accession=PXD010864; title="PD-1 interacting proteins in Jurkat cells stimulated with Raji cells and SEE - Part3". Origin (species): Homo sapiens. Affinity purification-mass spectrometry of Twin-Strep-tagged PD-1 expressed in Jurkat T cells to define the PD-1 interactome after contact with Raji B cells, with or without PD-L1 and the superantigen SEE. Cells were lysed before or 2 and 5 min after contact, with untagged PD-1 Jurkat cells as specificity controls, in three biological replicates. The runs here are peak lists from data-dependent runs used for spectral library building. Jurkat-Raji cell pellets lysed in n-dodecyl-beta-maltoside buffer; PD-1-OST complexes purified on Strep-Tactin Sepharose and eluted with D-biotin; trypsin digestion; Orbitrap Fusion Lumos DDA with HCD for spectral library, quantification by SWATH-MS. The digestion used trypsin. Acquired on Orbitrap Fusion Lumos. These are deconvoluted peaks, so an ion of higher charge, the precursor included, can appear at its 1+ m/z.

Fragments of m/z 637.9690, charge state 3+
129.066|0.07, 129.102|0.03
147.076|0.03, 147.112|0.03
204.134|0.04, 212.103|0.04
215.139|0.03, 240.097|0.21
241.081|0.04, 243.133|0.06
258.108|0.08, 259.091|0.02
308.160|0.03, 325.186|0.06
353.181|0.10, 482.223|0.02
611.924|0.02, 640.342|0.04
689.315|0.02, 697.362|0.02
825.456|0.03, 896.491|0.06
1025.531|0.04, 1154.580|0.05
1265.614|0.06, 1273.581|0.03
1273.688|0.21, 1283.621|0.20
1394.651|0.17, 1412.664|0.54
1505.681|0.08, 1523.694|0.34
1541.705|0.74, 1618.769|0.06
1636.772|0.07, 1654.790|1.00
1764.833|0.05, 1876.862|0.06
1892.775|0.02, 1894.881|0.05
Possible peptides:
1) EQLEEEEEAKH[Carbamidomethyl]NLEK (prob. 40%)
2) EQLEEEEEAK[Carbamidomethyl]HNLEK (prob. 20%)
3) EQLEEEEEAKHNLE[Carbamidomethyl]K (prob. 10%)
Too few site-determining ions to place the modification firmly.
Neutral mass: 1910.885 Da
Assigned peaks (top candidate):
129.066|0.07 [none], 129.102|0.03 [y1-H2O+]
147.076|0.03 [none], 147.112|0.03 [y1+]
204.134|0.04 [none], 212.103|0.04 [none]
215.139|0.03 [internal LE-CO], 240.097|0.21 [b2-H2O+]
241.081|0.04 [b2-NH3+], 243.133|0.06 [internal LE]
258.108|0.08 [b2+], 259.091|0.02 [internal EE]
308.160|0.03 [none], 325.186|0.06 [none]
353.181|0.10 [b3-H2O+], 482.223|0.02 [b4-H2O+]
611.924|0.02 [none], 640.342|0.04 [none]
689.315|0.02 [none], 697.362|0.02 [y5+]
825.456|0.03 [y6+], 896.491|0.06 [y7+]
1025.531|0.04 [y8+], 1154.580|0.05 [y9+]
1265.614|0.06 [y10-H2O+], 1273.581|0.03 [none]
1273.688|0.21 [none], 1283.621|0.20 [y10+]
1394.651|0.17 [y11-H2O+], 1412.664|0.54 [y11+]
1505.681|0.08 [none], 1523.694|0.34 [y12-H2O+]
1541.705|0.74 [y12+], 1618.769|0.06 [none]
1636.772|0.07 [none], 1654.790|1.00 [y13+]
1764.833|0.05 [y14-H2O+], 1876.862|0.06 [none]
1892.775|0.02 [none], 1894.881|0.05 [none]